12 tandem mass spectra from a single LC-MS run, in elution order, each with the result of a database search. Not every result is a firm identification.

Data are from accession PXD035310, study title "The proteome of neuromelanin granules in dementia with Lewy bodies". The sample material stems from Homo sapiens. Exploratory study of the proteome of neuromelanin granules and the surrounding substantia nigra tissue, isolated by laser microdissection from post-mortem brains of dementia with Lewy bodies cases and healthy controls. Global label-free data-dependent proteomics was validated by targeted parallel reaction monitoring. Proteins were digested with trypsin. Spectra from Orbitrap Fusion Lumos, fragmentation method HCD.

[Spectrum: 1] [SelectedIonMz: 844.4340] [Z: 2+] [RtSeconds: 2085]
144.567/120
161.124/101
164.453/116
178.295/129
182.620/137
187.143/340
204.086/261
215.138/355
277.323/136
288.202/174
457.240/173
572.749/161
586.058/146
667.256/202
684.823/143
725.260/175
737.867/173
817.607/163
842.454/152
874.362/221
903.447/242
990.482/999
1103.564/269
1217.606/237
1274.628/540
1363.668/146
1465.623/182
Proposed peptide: TIAQGNLSNTD(+57.02)VQAAK
Assignment confidence: outside chance, 25%
Neutral mass: 1686.853 Da
Interpreted peaks: 903.447 -> y8+, 990.482 -> y9+, 1103.564 -> y10+, 1217.606 -> y11+, 1274.628 -> y12+, 215.138 -> b2+, 187.143 -> a2+

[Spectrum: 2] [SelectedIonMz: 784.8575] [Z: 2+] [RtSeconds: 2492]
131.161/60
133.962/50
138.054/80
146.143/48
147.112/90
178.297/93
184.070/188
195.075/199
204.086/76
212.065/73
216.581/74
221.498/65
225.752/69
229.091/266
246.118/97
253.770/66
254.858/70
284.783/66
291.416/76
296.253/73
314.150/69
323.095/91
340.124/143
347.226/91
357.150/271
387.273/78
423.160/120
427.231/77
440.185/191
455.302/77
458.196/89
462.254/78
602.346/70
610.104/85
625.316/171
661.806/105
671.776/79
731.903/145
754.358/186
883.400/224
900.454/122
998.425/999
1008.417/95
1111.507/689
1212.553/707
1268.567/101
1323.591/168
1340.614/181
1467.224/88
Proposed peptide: (+57.02)-GNQTIDEEYDSIK
Assignment confidence: uncertain, 60%
Neutral mass: 1567.700 Da
Interpreted peaks: 147.112 -> y1+, 347.226 -> y3+, 462.254 -> y4+, 625.316 -> y5+, 754.358 -> y6+, 883.400 -> y7+, 998.425 -> y8+, 1111.507 -> y9+, 1212.553 -> y10+, 1340.614 -> y11+, 229.091 -> b2+, 357.150 -> b3+, 458.196 -> b4+, 1323.591 -> y11-NH3+, 661.806 -> y11-H2O++, 212.065 -> b2-NH3+, 340.124 -> b3-NH3+, 440.185 -> b4-H2O+

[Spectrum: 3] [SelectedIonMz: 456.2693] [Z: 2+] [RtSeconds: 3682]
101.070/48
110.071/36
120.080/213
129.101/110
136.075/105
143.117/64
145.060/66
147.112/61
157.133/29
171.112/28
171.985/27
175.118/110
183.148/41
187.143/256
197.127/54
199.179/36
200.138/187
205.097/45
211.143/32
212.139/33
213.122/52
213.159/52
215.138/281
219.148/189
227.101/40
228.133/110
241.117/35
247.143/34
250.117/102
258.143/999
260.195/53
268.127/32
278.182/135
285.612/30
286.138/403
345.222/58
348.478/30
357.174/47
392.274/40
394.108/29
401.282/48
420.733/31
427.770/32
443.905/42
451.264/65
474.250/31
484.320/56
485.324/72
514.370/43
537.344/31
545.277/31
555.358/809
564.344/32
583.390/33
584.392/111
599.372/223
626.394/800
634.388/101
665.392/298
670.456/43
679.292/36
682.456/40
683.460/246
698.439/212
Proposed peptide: unassigned
Neutral mass: 910.524 Da

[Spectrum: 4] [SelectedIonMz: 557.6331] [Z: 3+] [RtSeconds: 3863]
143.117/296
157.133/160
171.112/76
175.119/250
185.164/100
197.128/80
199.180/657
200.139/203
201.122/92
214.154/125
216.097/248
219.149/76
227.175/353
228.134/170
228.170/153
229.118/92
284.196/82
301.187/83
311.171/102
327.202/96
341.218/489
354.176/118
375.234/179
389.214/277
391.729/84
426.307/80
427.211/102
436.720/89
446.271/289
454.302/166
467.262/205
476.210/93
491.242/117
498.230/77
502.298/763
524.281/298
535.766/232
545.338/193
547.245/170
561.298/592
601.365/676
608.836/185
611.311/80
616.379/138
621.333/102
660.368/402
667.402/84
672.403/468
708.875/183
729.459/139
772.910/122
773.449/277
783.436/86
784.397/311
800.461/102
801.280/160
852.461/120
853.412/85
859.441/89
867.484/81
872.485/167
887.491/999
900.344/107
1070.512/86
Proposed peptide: (+57.02)-APGAIGPYSQAVLVDR
Assignment confidence: favoured, 65%
Neutral mass: 1669.877 Da
Interpreted peaks: 175.119 -> y1+, 389.214 -> y3+, 502.298 -> y4+, 601.365 -> y5+, 301.187 -> y5++, 672.403 -> y6+, 800.461 -> y7+, 887.491 -> y8+, 354.176 -> b4+, 467.262 -> b5+, 524.281 -> b6+, 621.333 -> b7+, 784.397 -> b8+, 783.436 -> y7-NH3+, 391.729 -> y7-H2O++, 853.412 -> b9-H2O+, 284.196 -> internal AVL, 476.210 -> internal PYSQ

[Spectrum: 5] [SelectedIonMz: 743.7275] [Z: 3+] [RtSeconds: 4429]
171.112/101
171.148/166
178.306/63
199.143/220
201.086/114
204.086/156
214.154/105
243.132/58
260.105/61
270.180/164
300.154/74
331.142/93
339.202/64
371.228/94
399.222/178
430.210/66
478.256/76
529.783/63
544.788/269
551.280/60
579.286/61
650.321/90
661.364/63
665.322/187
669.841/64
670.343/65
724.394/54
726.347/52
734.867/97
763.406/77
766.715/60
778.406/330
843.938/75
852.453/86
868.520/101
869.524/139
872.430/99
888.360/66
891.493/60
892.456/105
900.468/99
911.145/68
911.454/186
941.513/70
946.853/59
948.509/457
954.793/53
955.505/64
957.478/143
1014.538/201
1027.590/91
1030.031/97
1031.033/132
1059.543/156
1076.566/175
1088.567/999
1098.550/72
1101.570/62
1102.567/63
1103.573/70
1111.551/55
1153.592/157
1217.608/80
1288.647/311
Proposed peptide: AVC(+57.02)VLK(+57.02)GDGPVQGIINFEQK
Assignment confidence: uncertain, 40%
Other contenders: AVC(+57.02)VLKGD(+57.02)GPVQGIINFEQK, outside chance, 35%
Positional isomers that this scan does not fully resolve.
Neutral mass: 2228.161 Da
Interpreted peaks (first sequence): 551.280 -> y4+, 665.322 -> y5+, 778.406 -> y6+, 891.493 -> y7+, 948.509 -> y8+, 1076.566 -> y9+, 843.938 -> y15++, 1030.031 -> y18++, 171.112 -> b2+, 331.142 -> b3+, 430.210 -> b4+, 957.478 -> b9+, 1153.592 -> b11+, 669.841 -> b13++, 1059.543 -> y9-NH3+, 529.783 -> y9-H2O++, 670.343 -> b13++ isotope

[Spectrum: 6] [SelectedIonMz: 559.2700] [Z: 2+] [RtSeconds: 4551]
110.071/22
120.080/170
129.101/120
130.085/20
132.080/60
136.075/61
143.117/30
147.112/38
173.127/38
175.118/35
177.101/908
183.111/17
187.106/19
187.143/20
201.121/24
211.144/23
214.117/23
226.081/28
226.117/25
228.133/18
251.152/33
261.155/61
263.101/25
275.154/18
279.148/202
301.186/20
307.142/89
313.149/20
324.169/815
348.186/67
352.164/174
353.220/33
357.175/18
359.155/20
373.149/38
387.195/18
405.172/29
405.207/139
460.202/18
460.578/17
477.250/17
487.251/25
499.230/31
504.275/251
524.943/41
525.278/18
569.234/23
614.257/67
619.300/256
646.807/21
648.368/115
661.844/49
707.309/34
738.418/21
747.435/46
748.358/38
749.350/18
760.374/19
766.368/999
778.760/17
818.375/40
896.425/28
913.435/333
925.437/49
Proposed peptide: (+57.02)-FFFDVGSNK
Assignment confidence: probable, 85%
Formula: C53H72N12O15; Theoretical neutral mass: 1116.5240 Da; Matched intensity: 75%; Protein: Transcriptional activator protein Pur-alpha (PURA, Q00577); Neutral mass: 1116.525 Da; Order not shown by the fragments: none
Interpreted peaks: 147.112 -> y1+, 261.155 -> y2+, 348.186 -> y3+, 405.207 -> y4+, 504.275 -> y5+, 619.300 -> y6+, 766.368 -> y7+, 913.435 -> y8+, 352.164 -> b2+, 499.230 -> b3+, 614.257 -> b4+, 129.101 -> y1-H2O+, 130.085 -> y1-NH3+, 387.195 -> y4-H2O+, 487.251 -> y5-NH3+, 748.358 -> y7-H2O+, 177.101 -> a1+, 324.169 -> a2+, 263.101 -> internal FD, 359.155 -> internal DVGS, 120.080 -> imm. F

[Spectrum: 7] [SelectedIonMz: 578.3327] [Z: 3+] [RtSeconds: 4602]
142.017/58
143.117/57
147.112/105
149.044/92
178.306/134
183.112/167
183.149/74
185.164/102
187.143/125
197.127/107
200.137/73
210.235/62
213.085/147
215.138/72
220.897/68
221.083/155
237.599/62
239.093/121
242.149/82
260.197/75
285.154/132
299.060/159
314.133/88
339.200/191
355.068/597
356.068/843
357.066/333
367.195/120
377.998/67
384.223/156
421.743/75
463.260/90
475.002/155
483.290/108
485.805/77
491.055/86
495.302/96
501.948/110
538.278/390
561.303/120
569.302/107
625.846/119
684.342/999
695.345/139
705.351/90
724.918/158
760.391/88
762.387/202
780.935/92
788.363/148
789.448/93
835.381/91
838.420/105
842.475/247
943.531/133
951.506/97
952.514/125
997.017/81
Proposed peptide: (+57.02)-VQVVVTVLDYDKIGK
Assignment confidence: outside chance, 25%
Other contenders: (+57.02)-VQVVVTVLDYDKLGK, outside chance, 10%
Leucine and isoleucine cannot be told apart here.
Neutral mass: 1731.976 Da
Interpreted peaks (first sequence): 147.112 -> y1+, 838.420 -> y7+, 951.506 -> y8+, 625.846 -> y11++, 724.918 -> y13++, 285.154 -> b2+, 384.223 -> b3+, 483.290 -> b4+, 367.195 -> b3-NH3+

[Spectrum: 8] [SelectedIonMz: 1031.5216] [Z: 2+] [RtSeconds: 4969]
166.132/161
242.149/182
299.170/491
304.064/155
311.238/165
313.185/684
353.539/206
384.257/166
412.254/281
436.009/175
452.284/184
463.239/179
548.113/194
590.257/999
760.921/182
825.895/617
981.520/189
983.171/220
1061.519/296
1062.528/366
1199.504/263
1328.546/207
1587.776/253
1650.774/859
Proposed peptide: AIGAVPLIQGEYM(+15.99)IPC(+57.02)E(+57.02)K
Assignment confidence: outside chance, 35%
Neutral mass: 2061.029 Da
Interpreted peaks: 590.257 -> y4+, 1199.504 -> y9+, 1650.774 -> y13+, 825.895 -> y13++, 242.149 -> b3+, 313.185 -> b4+, 412.254 -> b5+, 384.257 -> a5+, 299.170 -> internal IQG, 452.284 -> internal PLIQ

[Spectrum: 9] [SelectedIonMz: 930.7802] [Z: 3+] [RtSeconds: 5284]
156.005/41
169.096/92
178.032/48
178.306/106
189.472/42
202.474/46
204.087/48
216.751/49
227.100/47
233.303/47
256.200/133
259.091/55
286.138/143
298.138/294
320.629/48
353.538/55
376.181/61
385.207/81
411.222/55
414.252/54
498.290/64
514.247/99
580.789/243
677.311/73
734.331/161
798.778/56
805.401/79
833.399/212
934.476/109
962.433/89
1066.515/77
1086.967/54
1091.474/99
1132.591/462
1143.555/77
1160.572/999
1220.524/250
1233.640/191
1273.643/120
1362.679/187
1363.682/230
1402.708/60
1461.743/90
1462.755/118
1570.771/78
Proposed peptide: (+57.02)-LIDDYGVEEEPAELPEGTSLTVDNK
Assignment confidence: favoured, 70%
Neutral mass: 2789.319 Da
Interpreted peaks: 376.181 -> y3+, 934.476 -> y9+, 1160.572 -> y11+, 580.789 -> y11++, 1273.643 -> y12+, 1402.708 -> y13+, 1570.771 -> y15+, 514.247 -> b4+, 677.311 -> b5+, 734.331 -> b6+, 833.399 -> b7+, 962.433 -> b8+, 1091.474 -> b9+, 1220.524 -> b10+, 1143.555 -> y11-NH3+, 256.200 -> a2+, 805.401 -> a7+, 169.096 -> internal PA, 227.100 -> internal EP, 259.091 -> internal EE, 286.138 -> internal GVE, 298.138 -> internal EPA, 411.222 -> internal PAEL

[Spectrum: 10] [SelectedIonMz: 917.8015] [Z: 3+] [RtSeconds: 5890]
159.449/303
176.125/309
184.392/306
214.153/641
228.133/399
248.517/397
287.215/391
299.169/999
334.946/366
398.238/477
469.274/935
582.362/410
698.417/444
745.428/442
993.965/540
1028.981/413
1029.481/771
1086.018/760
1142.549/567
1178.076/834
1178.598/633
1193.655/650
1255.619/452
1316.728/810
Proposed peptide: (+57.02)-ALGVALLAC(+57.02)FC(+57.02)SDPELAAHPQVLNK
Assignment confidence: uncertain, 40%
Neutral mass: 2750.383 Da
Interpreted peaks: 698.417 -> y6+, 1316.728 -> y12+, 1028.981 -> y18++, 1255.619 -> y23++, 299.169 -> b3+, 398.238 -> b4+, 469.274 -> b5+, 582.362 -> b6+, 214.153 -> a2+, 228.133 -> internal QV, 1029.481 -> y18++ isotope

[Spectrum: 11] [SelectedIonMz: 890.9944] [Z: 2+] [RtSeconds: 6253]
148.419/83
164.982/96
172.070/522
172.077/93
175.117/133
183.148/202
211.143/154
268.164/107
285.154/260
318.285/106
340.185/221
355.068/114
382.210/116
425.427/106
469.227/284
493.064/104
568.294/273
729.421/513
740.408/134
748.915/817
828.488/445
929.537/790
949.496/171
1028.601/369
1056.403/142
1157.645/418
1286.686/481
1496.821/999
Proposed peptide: (+57.02)-GGLPLEEVTVAEVLAAR
Assignment confidence: favoured, 70%
Neutral mass: 1779.974 Da
Interpreted peaks: 175.117 -> y1+, 729.421 -> y7+, 828.488 -> y8+, 929.537 -> y9+, 1028.601 -> y10+, 1157.645 -> y11+, 1286.686 -> y12+, 1496.821 -> y14+, 748.915 -> y14++, 172.070 -> b2+, 285.154 -> b3+, 382.210 -> b4+, 740.408 -> y14-NH3++, 183.148 -> internal LP-CO, 211.143 -> internal LP, 268.164 -> internal GLP, 340.185 -> internal PLE, 469.227 -> internal PLEE, 568.294 -> internal PLEEV

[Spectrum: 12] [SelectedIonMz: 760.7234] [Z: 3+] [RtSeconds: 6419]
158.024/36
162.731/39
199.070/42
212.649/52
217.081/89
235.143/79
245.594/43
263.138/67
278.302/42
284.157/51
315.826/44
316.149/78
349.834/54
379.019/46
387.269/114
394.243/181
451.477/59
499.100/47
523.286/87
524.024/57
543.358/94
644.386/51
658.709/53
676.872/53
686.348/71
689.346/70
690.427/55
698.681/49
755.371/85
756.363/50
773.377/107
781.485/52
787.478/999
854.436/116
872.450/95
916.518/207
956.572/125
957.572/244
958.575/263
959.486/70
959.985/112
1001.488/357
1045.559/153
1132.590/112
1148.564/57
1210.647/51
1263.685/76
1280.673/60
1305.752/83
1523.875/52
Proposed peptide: (+57.02)-APSPLYSVEFSEEPFGVIVR
Assignment confidence: favoured, 65%
Neutral mass: 2279.148 Da
Interpreted peaks: 387.269 -> y3+, 543.358 -> y5+, 690.427 -> y6+, 787.478 -> y7+, 394.243 -> y7++, 916.518 -> y8+, 1045.559 -> y9+, 1132.590 -> y10+, 523.286 -> b5+, 686.348 -> b6+, 773.377 -> b7+, 872.450 -> b8+, 1001.488 -> b9+, 1148.564 -> b10+, 755.371 -> b7-H2O+, 854.436 -> b8-H2O+, 199.070 -> internal SE-H2O, 217.081 -> internal SE, 316.149 -> internal SVE, 689.346 -> internal PLYSVE